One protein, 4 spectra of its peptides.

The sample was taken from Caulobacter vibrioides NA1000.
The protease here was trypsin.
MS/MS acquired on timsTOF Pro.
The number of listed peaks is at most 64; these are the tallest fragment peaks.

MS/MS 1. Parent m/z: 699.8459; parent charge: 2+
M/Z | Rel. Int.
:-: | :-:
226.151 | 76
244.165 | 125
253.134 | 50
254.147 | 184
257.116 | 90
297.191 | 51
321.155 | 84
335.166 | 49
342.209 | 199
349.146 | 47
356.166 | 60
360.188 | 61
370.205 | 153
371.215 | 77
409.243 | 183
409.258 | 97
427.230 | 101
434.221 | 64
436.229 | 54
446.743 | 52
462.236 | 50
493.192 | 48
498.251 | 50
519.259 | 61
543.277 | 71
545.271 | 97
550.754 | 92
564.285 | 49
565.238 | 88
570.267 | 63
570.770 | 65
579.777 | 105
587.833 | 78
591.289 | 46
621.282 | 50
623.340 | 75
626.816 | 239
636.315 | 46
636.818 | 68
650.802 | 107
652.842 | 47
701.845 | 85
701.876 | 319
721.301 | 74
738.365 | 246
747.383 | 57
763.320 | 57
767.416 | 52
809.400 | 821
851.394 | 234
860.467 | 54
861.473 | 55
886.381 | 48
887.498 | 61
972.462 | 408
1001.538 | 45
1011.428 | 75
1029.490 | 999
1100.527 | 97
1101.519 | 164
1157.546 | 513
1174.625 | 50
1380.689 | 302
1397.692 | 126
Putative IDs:
#1 AGLGAGYADDVYVK [firm]
Ions assigned: 370.205 -> b5, 409.243 -> y3, 427.230 -> b6, 493.192 -> int(DDVY), 570.267 -> y11-H2O(2+), 570.770 -> y11-NH3(2+), 623.340 -> y5, 626.816 -> y12-H2O(2+), 738.365 -> y6, 809.400 -> y7, 972.462 -> y8, 1029.490 -> y9, 1100.527 -> y10, 1157.546 -> y11

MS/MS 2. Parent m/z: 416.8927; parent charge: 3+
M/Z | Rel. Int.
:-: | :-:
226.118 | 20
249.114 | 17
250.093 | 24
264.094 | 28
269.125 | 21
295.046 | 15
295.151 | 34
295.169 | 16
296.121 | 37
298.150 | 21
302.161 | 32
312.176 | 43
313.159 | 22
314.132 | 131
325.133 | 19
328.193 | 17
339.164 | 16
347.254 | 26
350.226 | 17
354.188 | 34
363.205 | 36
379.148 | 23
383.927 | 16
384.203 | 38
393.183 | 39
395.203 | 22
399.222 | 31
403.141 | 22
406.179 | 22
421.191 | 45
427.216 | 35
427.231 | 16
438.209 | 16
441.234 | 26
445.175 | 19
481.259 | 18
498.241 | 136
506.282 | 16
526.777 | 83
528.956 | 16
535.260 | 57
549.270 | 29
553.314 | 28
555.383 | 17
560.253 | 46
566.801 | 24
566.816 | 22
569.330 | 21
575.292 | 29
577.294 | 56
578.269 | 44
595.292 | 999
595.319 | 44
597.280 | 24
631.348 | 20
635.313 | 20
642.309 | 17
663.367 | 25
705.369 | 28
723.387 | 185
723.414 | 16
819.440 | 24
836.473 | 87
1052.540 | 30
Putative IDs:
#1 VPSEIKPGEHR [firm]
Ions assigned: 295.151 -> y2-NH3, 296.121 -> int(PSE-H2O), 298.150 -> y5(2+), 312.176 -> y2, 314.132 -> int(PSE), 427.216 -> int(PSEI), 498.241 -> y4, 526.777 -> y9(2+), 578.269 -> y5-NH3, 595.292 -> y5, 705.369 -> y6-H2O, 723.387 -> y6, 819.440 -> y7-NH3, 836.473 -> y7, 1052.540 -> y9

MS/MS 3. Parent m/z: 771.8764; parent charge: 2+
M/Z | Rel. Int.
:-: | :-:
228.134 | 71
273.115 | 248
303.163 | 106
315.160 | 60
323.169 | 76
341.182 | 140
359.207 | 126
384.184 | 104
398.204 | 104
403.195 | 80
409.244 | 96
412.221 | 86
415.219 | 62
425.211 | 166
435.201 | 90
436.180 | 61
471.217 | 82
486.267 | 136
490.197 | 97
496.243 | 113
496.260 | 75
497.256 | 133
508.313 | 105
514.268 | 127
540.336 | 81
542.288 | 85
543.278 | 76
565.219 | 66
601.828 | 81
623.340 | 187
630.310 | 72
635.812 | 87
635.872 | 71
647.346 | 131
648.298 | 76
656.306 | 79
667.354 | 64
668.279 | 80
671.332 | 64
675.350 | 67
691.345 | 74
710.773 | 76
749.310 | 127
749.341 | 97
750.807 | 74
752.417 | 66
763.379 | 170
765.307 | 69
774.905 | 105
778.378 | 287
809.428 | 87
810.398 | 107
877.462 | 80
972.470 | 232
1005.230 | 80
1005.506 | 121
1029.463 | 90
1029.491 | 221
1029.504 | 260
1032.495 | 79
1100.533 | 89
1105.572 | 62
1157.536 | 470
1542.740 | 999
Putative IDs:
#1 SGAGLGAGYADDVYVK [firm]
Ions assigned: 228.134 -> int(GLG), 273.115 -> b4, 409.244 -> y3, 425.211 -> b6-H2O, 486.267 -> a7, 496.243 -> b7-H2O, 508.313 -> y4, 514.268 -> b7, 623.340 -> y5, 635.812 -> y12(2+), 691.345 -> y14-NH3(2+), 972.470 -> y8, 1029.491 -> y9, 1100.533 -> y10, 1157.536 -> y11, 1542.740 -> prec

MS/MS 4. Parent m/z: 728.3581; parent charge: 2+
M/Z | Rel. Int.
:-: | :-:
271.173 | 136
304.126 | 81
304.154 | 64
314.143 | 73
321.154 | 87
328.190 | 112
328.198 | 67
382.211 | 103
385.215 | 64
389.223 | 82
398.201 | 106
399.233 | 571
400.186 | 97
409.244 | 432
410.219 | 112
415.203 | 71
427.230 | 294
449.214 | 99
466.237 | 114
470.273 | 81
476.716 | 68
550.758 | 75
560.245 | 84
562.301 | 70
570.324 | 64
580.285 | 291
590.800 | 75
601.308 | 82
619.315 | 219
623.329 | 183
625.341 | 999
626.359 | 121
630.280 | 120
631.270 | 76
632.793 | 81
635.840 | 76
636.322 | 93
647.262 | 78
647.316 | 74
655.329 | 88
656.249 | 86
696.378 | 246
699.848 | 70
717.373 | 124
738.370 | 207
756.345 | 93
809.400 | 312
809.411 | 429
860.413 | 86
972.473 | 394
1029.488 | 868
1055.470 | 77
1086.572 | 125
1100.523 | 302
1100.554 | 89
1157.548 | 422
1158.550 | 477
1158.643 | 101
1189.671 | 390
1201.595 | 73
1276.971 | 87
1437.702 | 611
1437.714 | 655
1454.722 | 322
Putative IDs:
#1 GAGLGAGYADDVYVK [firm]
Ions assigned: 399.233 -> a6, 409.244 -> y3, 427.230 -> b6, 466.237 -> b7-H2O, 550.758 -> y10(2+), 619.315 -> a8, 647.316 -> b8, 655.329 -> y13-H2O(2+), 699.848 -> y14(2+), 738.370 -> y6, 809.400 -> y7, 972.473 -> y8, 1029.488 -> y9, 1100.523 -> y10, 1157.548 -> y11, 1158.550 -> y11 M+1

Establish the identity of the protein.
Alanine dehydrogenase (CCNA_03689, A0A0H3CC84).

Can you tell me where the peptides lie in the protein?
VPSEIKPGEHR (5-15), SGAGLGAGYADDVYVK (37-52), GAGLGAGYADDVYVK (38-52), AGLGAGYADDVYVK (39-52).

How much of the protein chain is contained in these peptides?
Covered: 27 of 370 residues = 7%.